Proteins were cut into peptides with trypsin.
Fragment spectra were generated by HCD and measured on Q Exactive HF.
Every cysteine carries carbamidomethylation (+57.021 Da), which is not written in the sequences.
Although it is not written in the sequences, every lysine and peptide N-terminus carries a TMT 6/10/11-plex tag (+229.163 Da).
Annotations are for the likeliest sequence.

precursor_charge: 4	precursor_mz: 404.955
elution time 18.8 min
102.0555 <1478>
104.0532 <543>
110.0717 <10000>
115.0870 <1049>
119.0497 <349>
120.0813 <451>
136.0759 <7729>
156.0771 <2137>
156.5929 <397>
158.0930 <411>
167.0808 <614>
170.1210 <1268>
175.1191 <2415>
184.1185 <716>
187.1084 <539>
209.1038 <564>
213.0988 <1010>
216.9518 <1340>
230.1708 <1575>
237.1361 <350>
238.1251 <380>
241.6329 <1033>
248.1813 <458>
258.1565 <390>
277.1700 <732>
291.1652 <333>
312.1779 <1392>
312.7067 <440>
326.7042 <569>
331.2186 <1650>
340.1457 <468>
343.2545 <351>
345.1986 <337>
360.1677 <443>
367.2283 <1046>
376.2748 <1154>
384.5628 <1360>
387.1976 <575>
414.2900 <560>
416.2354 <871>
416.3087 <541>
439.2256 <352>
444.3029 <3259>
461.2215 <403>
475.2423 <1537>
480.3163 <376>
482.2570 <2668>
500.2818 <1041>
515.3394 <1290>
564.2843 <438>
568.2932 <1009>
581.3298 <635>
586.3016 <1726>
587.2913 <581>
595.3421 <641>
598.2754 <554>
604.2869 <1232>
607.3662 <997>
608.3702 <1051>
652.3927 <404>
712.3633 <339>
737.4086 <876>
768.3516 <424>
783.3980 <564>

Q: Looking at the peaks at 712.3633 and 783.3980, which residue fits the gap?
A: A difference of 71.0347 is observed; it matches alanine (A), residue mass 71.0371.

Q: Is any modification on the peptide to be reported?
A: Modifications to report: none.

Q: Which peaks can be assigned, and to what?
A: 110.0717 = immonium H, 482.2570 = b2, 156.0771 = y1, 230.1708 = tag ion, 475.2423 = internal-HVHT, 367.2283 = b1, 241.6329 = b2++, 213.0988 = y2, 184.1185 = b1++, 581.3298 = b3, 783.3980 = b5, 598.2754 = y5, 104.0532 = immonium M, 340.1457 = internal-MAH, 120.0813 = immonium F, 360.1677 = y3, 461.2215 = y4, 712.3633 = b4, 291.1652 = b3++

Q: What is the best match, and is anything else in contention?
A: HDVMAHVHTFGH
Chance of being right: 0.99
Lower-ranked matches: none found